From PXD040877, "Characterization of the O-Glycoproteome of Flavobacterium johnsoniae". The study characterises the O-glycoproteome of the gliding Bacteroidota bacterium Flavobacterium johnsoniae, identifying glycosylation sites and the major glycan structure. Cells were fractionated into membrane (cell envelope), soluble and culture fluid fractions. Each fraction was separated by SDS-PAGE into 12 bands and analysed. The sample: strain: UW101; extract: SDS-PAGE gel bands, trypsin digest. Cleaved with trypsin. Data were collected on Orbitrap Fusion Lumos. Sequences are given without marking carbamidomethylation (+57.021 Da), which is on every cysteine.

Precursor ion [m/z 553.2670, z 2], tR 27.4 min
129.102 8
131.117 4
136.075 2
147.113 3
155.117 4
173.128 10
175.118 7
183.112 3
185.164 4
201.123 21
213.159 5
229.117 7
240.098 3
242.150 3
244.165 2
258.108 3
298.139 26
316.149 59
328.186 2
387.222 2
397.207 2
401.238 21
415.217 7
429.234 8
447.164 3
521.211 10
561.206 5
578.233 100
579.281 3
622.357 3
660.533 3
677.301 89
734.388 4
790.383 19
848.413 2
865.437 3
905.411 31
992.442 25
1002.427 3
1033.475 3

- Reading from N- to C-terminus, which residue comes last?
  The residue is arginine (R).

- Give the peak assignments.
  y1+ +R: 175.12
y4+ +GCE: 521.21
y5+ +G: 578.23
y6+ +V: 677.30
y7+ +I: 790.38
y8+ +D: 905.41
y9+ +S: 992.44
b2+ +LS: 201.12
b3+ +D: 316.15
b4+ +I: 429.23
y3-NH3+: 447.16
y5-NH3+: 561.21
b2-H2O+: 183.11
b3-H2O+: 298.14
a2+: 173.13
a4+: 401.24
int(IV-CO): 185.16
int(IV): 213.16
int(DI): 229.12
int(DIV): 328.19
int(SDIV): 415.22

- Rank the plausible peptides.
  LSDIVGGCER 99%

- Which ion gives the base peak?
  The peak at m/z 578.233 is assigned to y5+, which represents the last 5 residues (GGCER), charge 1+.

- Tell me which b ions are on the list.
  b2, b3 and b4.